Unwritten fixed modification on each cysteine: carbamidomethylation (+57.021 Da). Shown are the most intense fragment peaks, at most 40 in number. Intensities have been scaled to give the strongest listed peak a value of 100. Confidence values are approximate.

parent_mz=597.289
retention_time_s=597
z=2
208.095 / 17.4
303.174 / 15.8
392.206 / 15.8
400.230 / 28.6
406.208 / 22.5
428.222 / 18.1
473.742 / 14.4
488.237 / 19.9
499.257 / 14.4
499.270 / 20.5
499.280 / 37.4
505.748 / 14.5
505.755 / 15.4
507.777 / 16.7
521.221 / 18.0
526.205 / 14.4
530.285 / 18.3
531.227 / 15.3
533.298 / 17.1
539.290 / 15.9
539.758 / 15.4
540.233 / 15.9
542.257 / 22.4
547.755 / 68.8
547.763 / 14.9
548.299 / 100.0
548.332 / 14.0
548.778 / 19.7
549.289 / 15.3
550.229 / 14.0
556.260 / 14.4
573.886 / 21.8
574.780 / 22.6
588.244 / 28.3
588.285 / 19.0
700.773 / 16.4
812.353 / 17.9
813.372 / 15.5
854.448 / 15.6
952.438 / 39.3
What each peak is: 303.174 = y2 | 400.230 = y3 | 548.299 = parent-H3PO4²⁺ | 588.285 = parent-H2O²⁺
Sequences that fit:
1) IIDERS[+79.9663]PQR, probability 90%
Modifications: phosphorylation on S6
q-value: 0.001
Observed mass: 1192.563 Da
Order not shown by the fragments: I1-S6, Q8-R9

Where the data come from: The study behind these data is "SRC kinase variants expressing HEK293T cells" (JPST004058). Sample from Homo sapiens. Sample conditions: strain: HEK293T; material: cell lysate; extract: TiO2 phosphopeptide enrichment. Proteolysis was carried out with trypsin.